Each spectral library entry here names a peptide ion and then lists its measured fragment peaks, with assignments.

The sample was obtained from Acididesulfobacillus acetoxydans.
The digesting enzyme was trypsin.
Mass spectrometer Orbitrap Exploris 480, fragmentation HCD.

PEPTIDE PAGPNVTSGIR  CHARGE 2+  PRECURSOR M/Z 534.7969
-----
101.07 30% int AG-28
104.05 44%
127.09 5% int GP-28
129.07 5% int AG
129.10 12%
141.10 45% a2
155.08 6% int GP
169.10 32% b2
175.12 21% y1
183.11 5%
186.09 19%
187.15 7%
189.07 9%
200.10 8%
200.14 5%
206.10 5%
226.12 19% b3
229.12 8%
269.12 6% int GPN
285.16 6%
288.21 14% y2
303.21 11%
311.13 5%
317.13 20%
340.20 5%
368.19 6% int GPNV
392.20 7%
420.19 6% b5-17
422.24 20% y8(2+)
422.74 6%
429.74 7%
432.26 15% y4
442.23 6% y9-17(2+)
450.75 12% y9(2+)
484.77 7%
485.26 9%
491.26 10%
493.77 6%
503.30 9%
517.27 8%
518.26 5%
529.29 15%
584.81 8%
585.30 5%
593.82 16%
600.31 8%
617.34 36%
632.37 19% y6
643.35 15%
698.86 6%
716.41 30%
735.89 9%
736.38 6%
746.42 17% y7
756.45 7%
787.45 33%
843.47 34% y8
855.52 10%
858.48 44%
900.49 100% y9
971.53 65% y10
981.52 7%
986.54 12%
1057.58 16%
-----
Chance of being right: 0.99